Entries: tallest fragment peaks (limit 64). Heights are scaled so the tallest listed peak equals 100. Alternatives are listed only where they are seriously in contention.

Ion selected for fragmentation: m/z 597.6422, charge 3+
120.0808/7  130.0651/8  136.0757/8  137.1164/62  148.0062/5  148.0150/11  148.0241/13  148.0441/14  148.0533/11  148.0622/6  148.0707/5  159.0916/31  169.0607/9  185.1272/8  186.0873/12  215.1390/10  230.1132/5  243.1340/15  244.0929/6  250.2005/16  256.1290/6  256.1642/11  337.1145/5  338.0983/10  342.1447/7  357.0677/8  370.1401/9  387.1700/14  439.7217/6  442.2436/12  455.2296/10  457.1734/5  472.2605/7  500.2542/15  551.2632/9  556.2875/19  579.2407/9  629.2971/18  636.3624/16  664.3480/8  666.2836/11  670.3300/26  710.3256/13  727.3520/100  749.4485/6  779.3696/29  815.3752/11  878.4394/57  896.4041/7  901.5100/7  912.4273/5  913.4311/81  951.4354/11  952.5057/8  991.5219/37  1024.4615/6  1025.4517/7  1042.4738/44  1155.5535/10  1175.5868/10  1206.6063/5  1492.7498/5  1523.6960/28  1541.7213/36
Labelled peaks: 159.0916 W immonium; 185.1272 y1; 215.1390 int. IE-CO; 243.1340 int. IE; 250.2005 b2; 256.1290 int. PGT; 256.1642 y2; 387.1700 int. PGTM; 442.2436 y3; 500.2542 int. PGTMI; 556.2875 y4; 629.2971 int. PGTMIE; 636.3624 b6; 670.3300 y5; 710.3256 y6-NH3; 727.3520 y6; 749.4485 b7; 896.4041 y7-NH3; 913.4311 y7; 1024.4615 y8-H2O; 1025.4517 y8-NH3; 1042.4738 y8; 1155.5535 y9; 1541.7213 y13
Peptide call: LK(+8.01)PGTMIEWGNNWAR(+10.01) (prob. 0.99)
Modified residues: a heavy SILAC label on K2 and a heavy SILAC label on R15
Calculated mass: 1789.9053 Da
Cleavages seen: 10 of 14
From protein: Protein NipSnap homolog 1 (NIPSNAP1, Q9BPW8)
Protein positions: 192-206
Taxon: Homo sapiens
Neutral mass: 1789.905 Da
Residues whose order the peaks leave open: L1-K2, P3-M6

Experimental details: The sample comes from Homo sapiens. Experimental condition: strain: Jurkat T cells with heavy-labelled Raji B cells; material: PD-1-OST affinity-purified complexes from cell lysate; extract: Strep-Tactin affinity purification. The digestion used trypsin. Acquisition was done on Orbitrap Fusion Lumos. The peak lists were processed by MaxQuant, which moves fragments of known charge to their 1+ m/z.